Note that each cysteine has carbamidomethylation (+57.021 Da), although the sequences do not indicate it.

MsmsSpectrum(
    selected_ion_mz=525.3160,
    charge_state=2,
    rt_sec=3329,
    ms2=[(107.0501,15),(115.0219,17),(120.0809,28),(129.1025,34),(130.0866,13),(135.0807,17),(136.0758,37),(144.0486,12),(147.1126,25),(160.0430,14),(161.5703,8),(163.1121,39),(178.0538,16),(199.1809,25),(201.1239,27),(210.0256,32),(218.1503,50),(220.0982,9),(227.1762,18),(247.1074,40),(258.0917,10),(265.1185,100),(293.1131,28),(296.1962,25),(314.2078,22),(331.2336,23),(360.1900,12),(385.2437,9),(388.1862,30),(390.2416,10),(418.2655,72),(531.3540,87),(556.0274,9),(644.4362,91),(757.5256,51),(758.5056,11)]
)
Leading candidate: EYLLLSLAK (near certain)
PTMs: none
Formula: C50H84N10O14
Precursor error: +0.6 ppm
Matched intensity: 71%
Cleavages seen: 7 of 8
Observed mass: 1048.617 Da
Order not shown by the fragments: E1-Y2
Peak labels:
129.10  y1-H2O
130.09  y1-NH3
136.08  immonium Y
147.11  y1
199.18  int LL-CO
201.12  y2-NH3
218.15  y2
227.18  int LL
265.12  a2
293.11  b2
314.21  y3-NH3
331.23  y3
385.24  int LSLA
388.19  b3-H2O
390.24  int YLL
418.27  y4
531.35  y5
644.44  y6
757.53  y7

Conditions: Protein digestion was performed with trypsin. Tandem mass spectra were obtained on Q Exactive by means of HCD fragmentation.